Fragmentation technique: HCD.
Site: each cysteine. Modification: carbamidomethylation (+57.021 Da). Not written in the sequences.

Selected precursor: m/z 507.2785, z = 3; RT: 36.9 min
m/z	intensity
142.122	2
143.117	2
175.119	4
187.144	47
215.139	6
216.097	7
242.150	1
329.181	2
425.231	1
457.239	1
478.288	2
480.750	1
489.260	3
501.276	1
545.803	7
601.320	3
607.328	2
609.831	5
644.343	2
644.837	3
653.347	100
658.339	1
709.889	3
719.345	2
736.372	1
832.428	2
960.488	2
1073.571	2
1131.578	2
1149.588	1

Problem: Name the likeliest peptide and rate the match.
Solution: TISQLQIEEFRR
Estimated confidence: high, 99%
Competing matches: -

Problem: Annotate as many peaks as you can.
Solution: 175.119 (y1), 187.144 (a2), 215.139 (b2), 216.097 (int SQ), 242.150 (int QL), 329.181 (int ISQ), 425.231 (y6^2), 457.239 (int SQLQ), 478.288 (y3), 480.750 (y7-NH3^2), 489.260 (y7^2), 501.276 (precursor-H2O^3), 545.803 (y8^2), 601.320 (y9-NH3^2), 607.328 (y4), 609.831 (y9^2), 644.343 (y10-H2O^2), 644.837 (y10-NH3^2), 653.347 (y10^2), 709.889 (y11^2), 719.345 (y5-NH3), 736.372 (y5), 832.428 (y6-NH3), 960.488 (y7-NH3), 1073.571 (y8-NH3)

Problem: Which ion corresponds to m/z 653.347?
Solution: m/z 653.347 = y10^2; the last 10 residues (SQLQIEEFRR), charge 2+.

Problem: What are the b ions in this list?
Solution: b2.